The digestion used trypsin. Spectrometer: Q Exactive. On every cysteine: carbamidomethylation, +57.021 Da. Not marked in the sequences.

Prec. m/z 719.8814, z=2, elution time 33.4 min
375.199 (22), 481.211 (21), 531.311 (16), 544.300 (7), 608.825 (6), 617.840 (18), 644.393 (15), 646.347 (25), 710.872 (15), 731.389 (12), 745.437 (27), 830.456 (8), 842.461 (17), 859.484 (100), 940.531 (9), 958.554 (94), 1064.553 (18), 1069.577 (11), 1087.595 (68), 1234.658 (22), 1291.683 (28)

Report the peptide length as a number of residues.
A total of 12 residues.

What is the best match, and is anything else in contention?
FGFEVNTLRPMK
Estimated confidence: 0.99

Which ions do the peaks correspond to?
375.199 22 ?
481.211 21 b4
531.311 16 y4
544.300 7 y9++
608.825 6 y10-H2O++
617.840 18 y10++
644.393 15 y5
646.347 25 y11++
710.872 15 p-H2O++
731.389 12 ?
745.437 27 y6
830.456 8 ?
842.461 17 y7-NH3
859.484 100 y7
940.531 9 y8-H2O
958.554 94 y8
1064.553 18 b9
1069.577 11 y9-H2O
1087.595 68 y9
1234.658 22 y10
1291.683 28 y11